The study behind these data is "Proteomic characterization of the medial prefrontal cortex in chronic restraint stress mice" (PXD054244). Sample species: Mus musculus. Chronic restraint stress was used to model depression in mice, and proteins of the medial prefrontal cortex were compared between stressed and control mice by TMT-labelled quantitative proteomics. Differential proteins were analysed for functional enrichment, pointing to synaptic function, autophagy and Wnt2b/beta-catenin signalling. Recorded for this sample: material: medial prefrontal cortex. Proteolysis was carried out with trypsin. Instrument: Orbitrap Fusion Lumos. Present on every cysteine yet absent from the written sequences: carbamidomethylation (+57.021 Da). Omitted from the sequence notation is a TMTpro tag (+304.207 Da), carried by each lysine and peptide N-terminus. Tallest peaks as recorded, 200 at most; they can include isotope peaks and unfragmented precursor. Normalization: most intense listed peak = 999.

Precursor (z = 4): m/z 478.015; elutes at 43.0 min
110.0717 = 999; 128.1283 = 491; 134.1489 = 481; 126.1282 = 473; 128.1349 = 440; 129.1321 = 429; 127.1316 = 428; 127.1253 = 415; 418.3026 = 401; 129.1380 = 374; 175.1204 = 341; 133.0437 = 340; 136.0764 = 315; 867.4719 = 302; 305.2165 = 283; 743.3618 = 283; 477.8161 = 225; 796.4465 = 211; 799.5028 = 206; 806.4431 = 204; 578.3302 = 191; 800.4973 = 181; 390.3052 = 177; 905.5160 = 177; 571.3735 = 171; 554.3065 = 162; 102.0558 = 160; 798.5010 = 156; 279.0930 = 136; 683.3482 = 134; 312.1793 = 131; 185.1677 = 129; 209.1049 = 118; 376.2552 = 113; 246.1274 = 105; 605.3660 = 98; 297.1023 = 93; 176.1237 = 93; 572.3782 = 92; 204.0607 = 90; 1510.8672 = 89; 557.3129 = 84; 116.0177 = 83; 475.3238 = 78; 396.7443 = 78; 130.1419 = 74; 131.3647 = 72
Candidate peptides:
* LCLDVHALEELHR, probability 0.99
Modified residues: only the fixed ones | Calculated mass: 1908.0212 Da | Explained intensity: 74% | From protein: Alanine--tRNA ligase, mitochondrial (Aars2, Q14CH7) | Residues: 487-499 | Taxon: Mus musculus | Residues the ladder does not order: L3-D4, E10-L11
Peak identities: [(175.1204, "y1 +R"), (312.1793, "y2 +H"), (554.3065, "y4 +EL"), (683.3482, "y5 +E"), (796.4465, "y6 +L"), (867.4719, "y7 +A"), (418.3026, "b1 +L"), (578.3302, "b2 +C"), (806.4431, "b4 +LD"), (905.5160, "b5 +V"), (557.3129, "b7²⁺ +HA"), (390.3052, "a1"), (209.1049, "HA internal"), (102.0558, "Imm-E"), (110.0717, "Imm-H"), (133.0437, "Imm-C(cam)"), (305.2165, "intact tag"), (126.1282, "reporter ion"), (127.1253, "reporter ion"), (127.1316, "reporter ion"), (128.1283, "reporter ion"), (128.1349, "reporter ion"), (129.1321, "reporter ion"), (129.1380, "reporter ion"), (130.1419, "reporter ion"), (134.1489, "reporter ion"), (176.1237, "y1 M+1")]